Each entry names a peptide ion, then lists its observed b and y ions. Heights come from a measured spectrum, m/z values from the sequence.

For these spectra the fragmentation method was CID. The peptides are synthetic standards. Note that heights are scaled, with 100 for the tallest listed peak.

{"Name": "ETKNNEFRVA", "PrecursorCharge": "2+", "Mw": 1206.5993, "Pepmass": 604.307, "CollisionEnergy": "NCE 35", "peaks": [[189.123, 2, "y2+"], [231.098, 1, "b2+"], [294.143, 1, "b5++"], [311.171, 1, "y5++"], [345.224, 20, "y3+"], [359.193, 2, "b3+"], [368.193, 1, "y6++"], [425.214, 1, "y7++"], [432.198, 1, "b7++"], [473.235, 4, "b4+"], [489.262, 47, "y8++"], [492.293, 74, "y4+"], [510.249, 15, "b8++"], [539.786, 100, "y9++"], [559.783, 32, "b9++"], [587.278, 79, "b5+"], [621.336, 23, "y5+"], [716.321, 10, "b6+"], [735.378, 40, "y6+"], [849.421, 76, "y7+"], [863.389, 2, "b7+"], [977.516, 5, "y8+"], [1019.490, 1, "b8+"], [1078.564, 1, "y9+"], [1118.559, 1, "b9+"]]}

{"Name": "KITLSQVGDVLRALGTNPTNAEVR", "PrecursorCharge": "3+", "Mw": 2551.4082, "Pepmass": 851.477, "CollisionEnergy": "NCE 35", "peaks": [[242.186, 1, "b2+"], [272.179, 1, "b5++"], [274.187, 4, "y2+"], [336.208, 1, "b6++"], [343.234, 2, "b3+"], [345.182, 1, "y6++"], [393.709, 1, "y7++"], [403.230, 1, "y3+"], [414.253, 1, "b8++"], [450.730, 1, "y8++"], [456.318, 2, "b4+"], [474.267, 1, "y4+"], [501.254, 1, "y9++"], [521.301, 1, "b10++"], [543.350, 2, "b5+"], [586.307, 1, "y11++"], [588.310, 1, "y5+"], [655.893, 2, "b12++"], [671.409, 3, "b6+"], [689.358, 2, "y6+"], [691.412, 4, "b13++"], [699.876, 6, "y13++"], [747.954, 8, "b14++"], [756.418, 7, "y14++"], [770.477, 8, "b7+"], [776.464, 5, "b15++"], [786.410, 19, "y7+"], [805.952, 37, "y15++"], [826.988, 7, "b16++"], [863.466, 4, "y16++"], [884.010, 12, "b17++"], [891.977, 41, "y17++"], [900.453, 5, "y8+"], [932.536, 6, "b18++"], [941.511, 24, "y18++"], [942.525, 10, "b9+"], [983.060, 3, "b19++"], [1001.501, 4, "y9+"], [1005.540, 17, "y19++"], [1040.081, 4, "b20++"], [1041.594, 3, "b10+"], [1049.056, 30, "y20++"], [1058.522, 12, "y10+"], [1075.600, 2, "b21++"], [1105.598, 33, "y21++"], [1140.121, 13, "b22++"], [1154.678, 3, "b11+"], [1156.122, 100, "y22++"], [1171.607, 3, "y11+"], [1189.656, 16, "b23++"], [1212.664, 28, "y23++"], [1242.644, 2, "y12+"], [1310.779, 1, "b12+"], [1381.816, 1, "b13+"], [1398.745, 1, "y13+"], [1494.900, 1, "b14+"], [1511.829, 1, "y14+"], [1551.922, 1, "b15+"], [1610.897, 1, "y15+"], [1652.969, 1, "b16+"], [1725.924, 1, "y16+"], [1767.012, 1, "b17+"]]}

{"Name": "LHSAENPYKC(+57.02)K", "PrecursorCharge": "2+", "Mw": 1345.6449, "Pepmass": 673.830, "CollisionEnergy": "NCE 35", "peaks": [[251.150, 46, "b2+"], [269.635, 1, "b5++"], [307.143, 19, "y2+"], [326.656, 1, "b6++"], [338.182, 6, "b3+"], [375.182, 1, "b7++"], [405.202, 1, "y6++"], [409.219, 3, "b4+"], [435.238, 5, "y3+"], [505.242, 1, "y8++"], [520.762, 3, "b9++"], [538.262, 10, "b5+"], [548.758, 12, "y9++"], [598.302, 4, "y4+"], [600.777, 17, "b10++"], [617.288, 52, "y10++"], [652.305, 22, "b6+"], [695.354, 17, "y5+"], [749.358, 2, "b7+"], [809.397, 20, "y6+"], [912.421, 11, "b8+"], [938.440, 12, "y7+"], [1009.477, 24, "y8+"], [1040.516, 22, "b9+"], [1096.509, 100, "y9+"], [1200.547, 4, "b10+"], [1233.568, 1, "y10+"]]}

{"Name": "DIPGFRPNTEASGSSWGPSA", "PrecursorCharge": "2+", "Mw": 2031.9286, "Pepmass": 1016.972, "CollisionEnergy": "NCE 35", "peaks": [[326.171, 1, "b3+"], [331.161, 3, "y4+"], [383.193, 1, "b4+"], [517.241, 4, "y5+"], [530.261, 1, "b5+"], [564.278, 1, "b10++"], [604.273, 2, "y6+"], [643.312, 1, "b12++"], [686.362, 6, "b6+"], [691.305, 1, "y7+"], [715.339, 1, "b14++"], [748.326, 2, "y8+"], [752.345, 1, "y15++"], [758.855, 1, "b15++"], [783.415, 1, "b7+"], [825.879, 1, "y16++"], [835.358, 5, "y9+"], [851.895, 2, "b16++"], [854.390, 1, "y17++"], [880.405, 3, "b17++"], [897.458, 2, "b8+"], [902.916, 100, "y18++"], [906.395, 5, "y10+"], [928.932, 4, "b18++"], [959.458, 8, "y19++"], [972.448, 11, "b19++"], [998.505, 22, "b9+"], [1035.438, 1, "y11+"], [1127.548, 4, "b10+"], [1136.485, 1, "y12+"], [1198.585, 7, "b11+"], [1250.528, 1, "y13+"], [1285.617, 4, "b12+"], [1342.639, 2, "b13+"], [1347.581, 5, "y14+"], [1429.671, 3, "b14+"], [1503.682, 2, "y15+"], [1516.703, 4, "b15+"], [1650.751, 1, "y16+"], [1702.782, 9, "b16+"], [1707.772, 1, "y17+"], [1759.803, 6, "b17+"], [1804.825, 1, "y18+"]]}

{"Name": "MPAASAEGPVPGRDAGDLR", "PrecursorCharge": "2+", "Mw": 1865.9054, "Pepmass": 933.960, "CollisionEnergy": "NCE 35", "peaks": [[288.203, 25, "y2+"], [300.138, 1, "b3+"], [371.175, 1, "b4+"], [403.230, 1, "y3+"], [458.207, 1, "b5+"], [460.251, 1, "y4+"], [478.749, 1, "y9++"], [528.283, 1, "y10++"], [529.244, 1, "b6+"], [531.289, 17, "y5+"], [576.810, 1, "y11++"], [605.320, 11, "y12++"], [611.306, 1, "b13++"], [646.315, 3, "y6+"], [658.286, 5, "b7+"], [669.842, 1, "y13++"], [704.338, 1, "b15++"], [705.360, 1, "y14++"], [715.308, 1, "b8+"], [748.876, 1, "y15++"], [784.395, 3, "y16++"], [790.362, 1, "b17++"], [802.417, 2, "y7+"], [812.361, 1, "b9+"], [819.913, 12, "y17++"], [859.438, 1, "y8+"], [868.440, 1, "y18++"], [911.429, 8, "b10+"], [956.491, 3, "y9+"], [1008.482, 1, "b11+"], [1055.559, 1, "y10+"], [1065.503, 1, "b12+"], [1152.612, 1, "y11+"], [1209.633, 13, "y12+"], [1221.604, 2, "b13+"], [1336.631, 36, "b14+"], [1338.676, 1, "y13+"], [1407.669, 1, "b15+"], [1409.713, 1, "y14+"], [1464.690, 1, "b16+"], [1496.745, 1, "y15+"], [1567.782, 1, "y16+"], [1579.717, 100, "b17+"], [1638.819, 1, "y17+"], [1692.801, 4, "b18+"]]}

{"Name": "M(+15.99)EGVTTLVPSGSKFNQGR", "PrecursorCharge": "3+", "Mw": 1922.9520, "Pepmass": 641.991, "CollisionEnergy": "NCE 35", "peaks": [[232.140, 1, "y2+"], [277.085, 8, "b2+"], [311.159, 1, "y5++"], [334.107, 8, "b3+"], [360.199, 1, "y3+"], [375.206, 1, "y6++"], [433.175, 14, "b4+"], [447.233, 1, "y8++"], [474.242, 1, "y4+"], [490.749, 2, "y9++"], [534.223, 4, "b5+"], [539.275, 25, "y10++"], [588.810, 19, "y11++"], [645.352, 1, "y12++"], [652.332, 1, "b13++"], [695.875, 24, "y13++"], [746.399, 100, "y14++"], [748.355, 4, "b7+"], [749.405, 2, "y6+"], [782.887, 1, "b15++"], [795.934, 15, "y15++"], [836.437, 1, "y7+"], [847.423, 4, "b8+"], [944.476, 1, "b9+"], [980.491, 1, "y9+"], [1077.544, 10, "y10+"], [1175.561, 1, "b12+"], [1176.612, 1, "y11+"], [1289.696, 1, "y12+"], [1303.656, 1, "b13+"]]}

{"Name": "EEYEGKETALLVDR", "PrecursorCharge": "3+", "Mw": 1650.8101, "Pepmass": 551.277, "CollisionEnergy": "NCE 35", "peaks": [[175.119, 3, "y1+"], [195.111, 1, "y3++"], [251.653, 10, "y4++"], [259.092, 3, "b2+"], [290.146, 11, "y2+"], [308.195, 12, "y5++"], [343.713, 5, "y6++"], [389.214, 100, "y3+"], [394.237, 2, "y7++"], [422.156, 3, "b3+"], [458.759, 5, "y8++"], [483.706, 3, "b8++"], [502.298, 78, "y4+"], [519.225, 25, "b9++"], [522.806, 5, "y9++"], [551.198, 1, "b4+"], [551.317, 1, "y10++"], [575.767, 26, "b10++"], [608.220, 1, "b5+"], [615.382, 36, "y5+"], [632.309, 41, "b11++"], [681.843, 7, "b12++"], [686.420, 5, "y6+"], [697.370, 20, "y12++"], [736.315, 2, "b6+"], [739.357, 3, "b13++"], [761.891, 6, "y13++"], [787.467, 3, "y7+"], [865.357, 1, "b7+"], [916.510, 1, "y8+"], [966.405, 1, "b8+"], [1037.442, 6, "b9+"], [1150.526, 2, "b10+"]]}

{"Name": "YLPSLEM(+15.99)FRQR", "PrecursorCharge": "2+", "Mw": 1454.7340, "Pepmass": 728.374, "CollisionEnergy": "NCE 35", "peaks": [[277.155, 5, "b2+"], [303.178, 12, "y2+"], [374.207, 1, "b3+"], [377.195, 6, "y5++"], [459.279, 6, "y3+"], [461.239, 2, "b4+"], [498.258, 7, "y7++"], [574.324, 6, "b5+"], [577.289, 2, "b9++"], [590.301, 100, "y9++"], [606.347, 14, "y4+"], [641.318, 3, "b10++"], [646.843, 18, "y10++"], [703.366, 17, "b6+"], [753.382, 23, "y5+"], [850.401, 4, "b7+"], [882.425, 4, "y6+"], [995.509, 1, "y7+"], [997.470, 1, "b8+"], [1082.541, 2, "y8+"], [1153.571, 12, "b9+"], [1179.594, 9, "y9+"], [1281.630, 23, "b10+"], [1292.678, 1, "y10+"]]}

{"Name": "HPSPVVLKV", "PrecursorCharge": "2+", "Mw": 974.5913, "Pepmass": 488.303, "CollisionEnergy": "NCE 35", "peaks": [[210.106, 1, "b4++"], [235.119, 58, "b2+"], [246.181, 25, "y2+"], [279.205, 1, "y5++"], [309.174, 1, "b6++"], [322.151, 2, "b3+"], [327.731, 5, "y6++"], [359.265, 13, "y3+"], [365.716, 3, "b7++"], [371.247, 4, "y7++"], [419.204, 1, "b4+"], [419.773, 89, "y8++"], [429.763, 17, "b8++"], [458.334, 5, "y4+"], [518.272, 5, "b5+"], [557.402, 1, "y5+"], [617.341, 33, "b6+"], [654.455, 18, "y6+"], [730.425, 100, "b7+"], [741.487, 38, "y7+"], [838.540, 60, "y8+"], [858.520, 4, "b8+"]]}

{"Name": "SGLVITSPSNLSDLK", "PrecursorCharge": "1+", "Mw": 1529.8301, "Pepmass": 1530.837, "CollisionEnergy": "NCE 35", "peaks": [[462.256, 1, "y4+"], [470.297, 1, "b5+"], [571.345, 3, "b6+"], [575.340, 3, "y5+"], [658.377, 10, "b7+"], [689.383, 14, "y6+"], [755.430, 2, "b8+"], [776.415, 8, "y7+"], [873.468, 100, "y8+"], [956.505, 3, "b10+"], [960.500, 34, "y9+"], [1061.547, 36, "y10+"], [1069.589, 25, "b11+"], [1156.621, 11, "b12+"], [1174.631, 30, "y11+"], [1271.648, 17, "b13+"], [1273.700, 12, "y12+"], [1384.732, 7, "b14+"], [1386.784, 5, "y13+"], [1443.805, 4, "y14+"]]}

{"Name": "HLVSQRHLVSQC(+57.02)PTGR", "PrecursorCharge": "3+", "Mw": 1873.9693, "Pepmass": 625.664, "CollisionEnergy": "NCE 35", "peaks": [[232.140, 1, "y2+"], [251.150, 9, "b2+"], [283.158, 1, "b5++"], [333.188, 1, "y3+"], [350.219, 4, "b3+"], [361.209, 1, "b6++"], [403.185, 1, "y7++"], [430.241, 5, "y4+"], [437.251, 3, "b4+"], [486.280, 7, "b8++"], [509.261, 2, "y9++"], [535.815, 12, "b9++"], [565.309, 4, "b5+"], [577.790, 11, "y10++"], [579.331, 9, "b10++"], [590.271, 15, "y5+"], [643.360, 2, "b11++"], [655.841, 1, "y11++"], [718.330, 2, "y6+"], [719.870, 1, "y12++"], [721.410, 4, "b6+"], [723.375, 3, "b12++"], [763.386, 33, "y13++"], [805.362, 10, "y7+"], [812.920, 100, "y14++"], [822.425, 2, "b14++"], [858.469, 2, "b7+"], [869.462, 32, "y15++"], [904.431, 5, "y8+"], [971.553, 1, "b8+"], [1070.622, 1, "b9+"], [1154.573, 1, "y10+"], [1285.712, 1, "b11+"]]}